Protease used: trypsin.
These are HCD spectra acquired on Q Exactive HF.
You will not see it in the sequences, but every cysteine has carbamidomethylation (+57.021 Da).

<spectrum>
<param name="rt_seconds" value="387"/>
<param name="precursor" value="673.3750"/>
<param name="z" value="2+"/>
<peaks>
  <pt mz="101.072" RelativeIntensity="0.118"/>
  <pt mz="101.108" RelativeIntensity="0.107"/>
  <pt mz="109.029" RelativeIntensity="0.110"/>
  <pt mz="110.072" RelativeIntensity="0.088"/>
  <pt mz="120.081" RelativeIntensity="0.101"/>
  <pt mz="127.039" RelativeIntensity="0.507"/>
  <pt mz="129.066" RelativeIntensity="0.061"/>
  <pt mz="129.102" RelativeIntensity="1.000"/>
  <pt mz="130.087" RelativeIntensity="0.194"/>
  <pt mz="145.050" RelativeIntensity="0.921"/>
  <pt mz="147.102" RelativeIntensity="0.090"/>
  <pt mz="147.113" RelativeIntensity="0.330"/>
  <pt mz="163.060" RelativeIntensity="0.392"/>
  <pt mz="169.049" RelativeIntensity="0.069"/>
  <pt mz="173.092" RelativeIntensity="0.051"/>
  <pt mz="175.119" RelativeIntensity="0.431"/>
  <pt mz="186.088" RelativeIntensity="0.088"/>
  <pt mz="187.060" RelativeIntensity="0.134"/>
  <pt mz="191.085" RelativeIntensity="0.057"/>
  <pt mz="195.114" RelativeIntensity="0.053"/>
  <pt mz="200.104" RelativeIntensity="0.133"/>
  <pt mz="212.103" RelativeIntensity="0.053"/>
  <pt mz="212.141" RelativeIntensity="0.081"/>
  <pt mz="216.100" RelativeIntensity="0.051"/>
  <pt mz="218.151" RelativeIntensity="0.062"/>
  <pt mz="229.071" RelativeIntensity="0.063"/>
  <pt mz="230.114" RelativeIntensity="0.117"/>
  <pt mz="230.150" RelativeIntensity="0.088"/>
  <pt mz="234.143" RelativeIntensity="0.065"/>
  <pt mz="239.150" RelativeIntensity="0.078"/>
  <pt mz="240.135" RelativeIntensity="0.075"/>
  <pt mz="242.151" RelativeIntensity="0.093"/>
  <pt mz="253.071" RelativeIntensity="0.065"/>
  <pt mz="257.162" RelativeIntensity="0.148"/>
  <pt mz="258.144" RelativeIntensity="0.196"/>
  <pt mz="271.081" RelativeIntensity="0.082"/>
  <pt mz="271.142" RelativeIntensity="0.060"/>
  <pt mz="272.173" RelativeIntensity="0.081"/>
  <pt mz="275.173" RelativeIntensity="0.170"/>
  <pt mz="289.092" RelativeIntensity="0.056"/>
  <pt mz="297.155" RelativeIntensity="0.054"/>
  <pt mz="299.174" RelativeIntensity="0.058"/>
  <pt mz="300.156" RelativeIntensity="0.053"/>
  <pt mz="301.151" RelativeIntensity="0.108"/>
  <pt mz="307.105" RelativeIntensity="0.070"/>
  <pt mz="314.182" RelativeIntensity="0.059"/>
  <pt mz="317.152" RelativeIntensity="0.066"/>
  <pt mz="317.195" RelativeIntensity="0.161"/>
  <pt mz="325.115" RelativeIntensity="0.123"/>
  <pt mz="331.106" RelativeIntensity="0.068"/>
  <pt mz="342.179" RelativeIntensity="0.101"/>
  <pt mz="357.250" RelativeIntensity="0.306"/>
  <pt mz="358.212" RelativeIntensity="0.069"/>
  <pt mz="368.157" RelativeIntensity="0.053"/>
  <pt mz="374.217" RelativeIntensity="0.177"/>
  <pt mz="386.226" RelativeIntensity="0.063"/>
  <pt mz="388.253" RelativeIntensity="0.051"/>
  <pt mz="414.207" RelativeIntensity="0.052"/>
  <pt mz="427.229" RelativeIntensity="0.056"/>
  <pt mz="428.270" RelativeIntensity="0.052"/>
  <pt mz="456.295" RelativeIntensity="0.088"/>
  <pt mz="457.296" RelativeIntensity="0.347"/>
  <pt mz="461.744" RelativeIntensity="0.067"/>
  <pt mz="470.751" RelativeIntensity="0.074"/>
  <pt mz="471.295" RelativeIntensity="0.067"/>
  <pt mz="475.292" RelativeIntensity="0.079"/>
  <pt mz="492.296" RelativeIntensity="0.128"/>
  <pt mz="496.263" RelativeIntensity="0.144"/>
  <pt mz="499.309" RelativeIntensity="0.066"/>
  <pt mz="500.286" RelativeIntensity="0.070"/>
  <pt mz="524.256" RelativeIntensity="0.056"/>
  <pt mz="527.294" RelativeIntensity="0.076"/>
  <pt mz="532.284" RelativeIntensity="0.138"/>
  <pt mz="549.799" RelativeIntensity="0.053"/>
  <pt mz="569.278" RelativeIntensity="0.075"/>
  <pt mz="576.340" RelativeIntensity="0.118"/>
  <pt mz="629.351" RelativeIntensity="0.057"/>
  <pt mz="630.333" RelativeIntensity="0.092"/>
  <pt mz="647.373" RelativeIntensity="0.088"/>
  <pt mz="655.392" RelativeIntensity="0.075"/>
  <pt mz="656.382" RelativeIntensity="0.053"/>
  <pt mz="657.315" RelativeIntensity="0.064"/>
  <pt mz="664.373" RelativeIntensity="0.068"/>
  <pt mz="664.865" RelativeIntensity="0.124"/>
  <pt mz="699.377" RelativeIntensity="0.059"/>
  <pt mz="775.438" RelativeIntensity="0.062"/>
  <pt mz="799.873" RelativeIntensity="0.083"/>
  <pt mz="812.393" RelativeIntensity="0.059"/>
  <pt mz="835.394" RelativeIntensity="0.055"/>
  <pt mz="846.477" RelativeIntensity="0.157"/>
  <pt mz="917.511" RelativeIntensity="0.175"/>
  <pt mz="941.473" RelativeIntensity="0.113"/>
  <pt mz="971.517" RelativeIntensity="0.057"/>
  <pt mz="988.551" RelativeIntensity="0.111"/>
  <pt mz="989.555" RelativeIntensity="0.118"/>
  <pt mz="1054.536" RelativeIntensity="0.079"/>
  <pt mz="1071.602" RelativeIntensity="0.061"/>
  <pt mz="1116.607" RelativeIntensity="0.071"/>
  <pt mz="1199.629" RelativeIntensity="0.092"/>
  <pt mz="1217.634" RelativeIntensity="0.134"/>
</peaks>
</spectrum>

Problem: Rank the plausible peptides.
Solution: KTQAAAQATSLQK (99%)

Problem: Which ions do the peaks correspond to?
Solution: y1 (147.113), y2 (275.173), y3 (388.253), y4 (475.292), y5 (576.340), y6 (647.373), y7 (775.438), y8 (846.477), y9 (917.511), y10 (988.551), y11 (1116.607), y12 (1217.634), b2 (230.150), b3 (358.212), b5 (500.286), b7 (699.377), b11 (1071.602), b12 (1199.629), y1-H2O (129.102), y1-NH3 (130.087), y2-H2O (257.162), y2-NH3 (258.144), y10-NH3 (971.517), y11-H2O++ (549.799), b2-H2O (212.141), b9-H2O++ (427.229), b10-NH3 (941.473), b10-H2O++ (470.751), b11-H2O++ (527.294), a1 (101.108), precursor-H2O++ (664.373), precursor-NH3++ (664.865), QAA internal (271.142), TQA internal (301.151), QAAA internal (342.179), immonium Q (101.072), y10 13C (989.555)